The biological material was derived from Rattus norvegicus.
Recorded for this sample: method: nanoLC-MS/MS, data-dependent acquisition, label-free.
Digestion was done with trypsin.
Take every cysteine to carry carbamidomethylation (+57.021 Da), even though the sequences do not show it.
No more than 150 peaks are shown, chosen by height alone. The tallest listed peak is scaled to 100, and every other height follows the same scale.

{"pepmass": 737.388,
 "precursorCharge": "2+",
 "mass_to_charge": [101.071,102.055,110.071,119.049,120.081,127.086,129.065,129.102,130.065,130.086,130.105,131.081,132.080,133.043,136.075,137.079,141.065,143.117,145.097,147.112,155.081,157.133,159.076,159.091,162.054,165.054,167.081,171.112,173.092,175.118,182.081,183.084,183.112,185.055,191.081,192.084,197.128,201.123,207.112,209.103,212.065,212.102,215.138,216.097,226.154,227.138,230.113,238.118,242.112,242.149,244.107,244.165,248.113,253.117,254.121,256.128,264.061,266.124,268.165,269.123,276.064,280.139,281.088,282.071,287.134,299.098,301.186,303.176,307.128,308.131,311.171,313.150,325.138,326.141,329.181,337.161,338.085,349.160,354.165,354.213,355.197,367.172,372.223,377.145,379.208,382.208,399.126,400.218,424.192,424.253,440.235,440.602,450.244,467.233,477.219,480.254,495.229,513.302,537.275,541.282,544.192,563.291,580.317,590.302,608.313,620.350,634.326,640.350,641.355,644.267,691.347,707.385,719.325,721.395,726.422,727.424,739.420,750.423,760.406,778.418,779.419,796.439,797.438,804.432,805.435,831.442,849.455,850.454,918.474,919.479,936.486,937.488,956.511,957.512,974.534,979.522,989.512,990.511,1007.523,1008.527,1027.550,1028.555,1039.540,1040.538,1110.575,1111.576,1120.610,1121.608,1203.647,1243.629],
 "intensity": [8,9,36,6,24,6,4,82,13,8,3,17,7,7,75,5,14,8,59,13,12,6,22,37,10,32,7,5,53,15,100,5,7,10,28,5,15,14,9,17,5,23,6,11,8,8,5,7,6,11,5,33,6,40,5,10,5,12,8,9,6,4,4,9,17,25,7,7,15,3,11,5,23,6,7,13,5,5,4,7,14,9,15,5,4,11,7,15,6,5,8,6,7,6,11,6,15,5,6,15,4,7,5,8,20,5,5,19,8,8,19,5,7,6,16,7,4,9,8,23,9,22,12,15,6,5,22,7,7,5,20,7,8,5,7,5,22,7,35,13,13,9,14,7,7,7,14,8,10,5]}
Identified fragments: immonium H = 110.071; a2 = 131.081; immonium Y = 136.075; immonium Y M+1 = 137.079; b2-H2O = 141.065; b2 = 159.076; y1 = 182.081; y1 M+1 = 183.084; b3-H2O = 212.102; int. SAG = 216.097; b3 = 230.113; int. AGL = 242.149; y2 = 253.117; y2 M+1 = 254.121; int. GAH = 266.124; b4-H2O = 269.123; int. AHA = 280.139; b4 = 287.134; int. SAGL = 329.181; int. GAHA = 337.161; y3 = 354.165; int. AHAS = 367.172; a5 = 372.223; int. LGAH = 379.208; b5-H2O = 382.208; b5 = 400.218; b6 = 513.302; a9 = 750.423; b9-H2O = 760.406; b9 = 778.418; b9 M+1 = 779.419; b10-H2O = 831.442; b10 = 849.455; b10 M+1 = 850.454; b11-H2O = 918.474; b11-H2O M+1 = 919.479; b11 = 936.486; b11 M+1 = 937.488; a12 = 979.522; b12-H2O = 989.512; b12-H2O M+1 = 990.511; b12 = 1007.523; b12 M+1 = 1008.527; b13 = 1120.610; b13 M+1 = 1121.608; b14-H2O = 1203.647
Sequence: ASAGLLGAHASAITAY, almost certain, 99%
Calculated monoisotopic mass: 1472.7623 Da | Bond coverage: 12 of 15 | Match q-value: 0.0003 | Precursor neutral mass: 1472.761 Da | Termini: one end was not made by the enzyme